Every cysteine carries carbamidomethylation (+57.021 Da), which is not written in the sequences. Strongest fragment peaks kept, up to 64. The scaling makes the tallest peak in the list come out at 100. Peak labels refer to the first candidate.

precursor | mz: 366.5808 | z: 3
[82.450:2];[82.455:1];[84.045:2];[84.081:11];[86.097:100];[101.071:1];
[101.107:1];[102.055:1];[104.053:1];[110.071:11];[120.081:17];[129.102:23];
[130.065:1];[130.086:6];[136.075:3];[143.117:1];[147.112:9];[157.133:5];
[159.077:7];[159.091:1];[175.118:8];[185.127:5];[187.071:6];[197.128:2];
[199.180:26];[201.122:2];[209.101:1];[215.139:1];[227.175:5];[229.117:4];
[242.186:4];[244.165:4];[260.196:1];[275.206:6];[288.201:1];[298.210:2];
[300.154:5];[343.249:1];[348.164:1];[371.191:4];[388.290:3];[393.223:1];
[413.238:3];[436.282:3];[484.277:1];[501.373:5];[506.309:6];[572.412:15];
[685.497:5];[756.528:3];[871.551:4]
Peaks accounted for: [(147.112, "y1"), (275.206, "y2"), (388.290, "y3"), (501.373, "y4"), (572.412, "y5"), (685.497, "y6"), (343.249, "y6 2+"), (756.528, "y7"), (871.551, "y8"), (436.282, "y8 2+"), (227.175, "b2"), (413.238, "b4"), (129.102, "y1-H2O"), (130.086, "y1-NH3"), (199.180, "a2"), (157.133, "int. AI-CO"), (159.077, "int. DA-CO"), (185.127, "int. AI"), (187.071, "int. DA"), (201.122, "int. ID-CO"), (229.117, "int. ID"), (242.186, "int. LK"), (298.210, "int. IAL"), (300.154, "int. IDA"), (371.191, "int. DAIA"), (84.081, "immonium K-NH3"), (86.097, "immonium L/I"), (101.107, "immonium K")]
Top hit: LIDAIALLKK
Confidence in the match: almost certain, 99%
Theoretical neutral mass: 1096.7220 Da
Error: -1.3 ppm
Intensity explained: 80%
Cleavages seen: 8 of 9
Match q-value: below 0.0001
Protein match: 28S ribosomal protein S27, mitochondrial (A0A7M7G3I3)
Organism: Nasonia vitripennis
Measured neutral mass: 1096.721 Da
Order not shown by the fragments: none

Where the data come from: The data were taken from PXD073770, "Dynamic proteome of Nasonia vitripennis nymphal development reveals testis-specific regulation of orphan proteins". organism=Nasonia vitripennis. Peptides were generated by digestion with trypsin. The instrument in this experiment was Q Exactive HF.